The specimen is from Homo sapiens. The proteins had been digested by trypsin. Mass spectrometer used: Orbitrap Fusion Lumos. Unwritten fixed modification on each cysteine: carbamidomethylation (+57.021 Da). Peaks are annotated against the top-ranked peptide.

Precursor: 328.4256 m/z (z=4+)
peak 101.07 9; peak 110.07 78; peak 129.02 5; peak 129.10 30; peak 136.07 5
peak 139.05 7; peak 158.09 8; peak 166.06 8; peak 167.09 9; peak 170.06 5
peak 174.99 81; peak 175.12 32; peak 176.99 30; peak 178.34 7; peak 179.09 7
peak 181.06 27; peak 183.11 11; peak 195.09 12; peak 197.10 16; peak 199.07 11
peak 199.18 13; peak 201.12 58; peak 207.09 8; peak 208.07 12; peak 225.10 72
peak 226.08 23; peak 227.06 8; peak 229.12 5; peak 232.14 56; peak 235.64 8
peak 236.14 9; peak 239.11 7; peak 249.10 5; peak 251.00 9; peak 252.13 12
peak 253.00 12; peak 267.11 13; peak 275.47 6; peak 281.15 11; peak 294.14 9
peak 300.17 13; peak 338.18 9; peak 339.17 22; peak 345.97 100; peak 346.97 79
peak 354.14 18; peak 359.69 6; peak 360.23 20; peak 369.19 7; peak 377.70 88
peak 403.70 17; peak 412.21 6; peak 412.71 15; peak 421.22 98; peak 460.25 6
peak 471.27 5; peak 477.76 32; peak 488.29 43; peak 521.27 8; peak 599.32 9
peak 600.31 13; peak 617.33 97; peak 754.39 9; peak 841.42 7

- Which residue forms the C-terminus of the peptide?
  Arginine, R.

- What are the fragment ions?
  101.07 a1, 110.07 immonium H, 158.09 y1-NH3, 175.12 y1, 183.11 internal-LS-H2O, 197.10 internal-SH-CO, 201.12 internal-LS, 207.09 internal-SH-H2O, 225.10 internal-SH, 226.08 b2-H2O, 227.06 b2-NH3, 229.12 internal-DL, 232.14 y2, 236.14 y4-NH3^2+, 239.11 internal-HE-CO, 249.10 internal-HE-H2O, 252.13 y6^3+, 267.11 internal-HE, 281.15 y7^3+, 300.17 y5-H2O^2+, 338.18 internal-LSH, 339.17 b3-H2O, 354.14 internal-SHE, 360.23 y3, 369.19 y6-NH3^2+, 377.70 y6^2+, 412.71 y7-NH3^2+, 421.22 y7^2+, 471.27 y4-NH3, 477.76 y8^2+, 488.29 y4, 599.32 y5-H2O, 600.31 y5-NH3, 617.33 y5, 754.39 y6, 841.42 y7

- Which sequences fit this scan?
  QDLLSHEQKGR - secure, 99%

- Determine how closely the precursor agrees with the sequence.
  Theory gives m/z 328.4257; the error is then -0.4 ppm.

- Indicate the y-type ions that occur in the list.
  y1, y2, y3, y4, y5, y6, y7 and y8.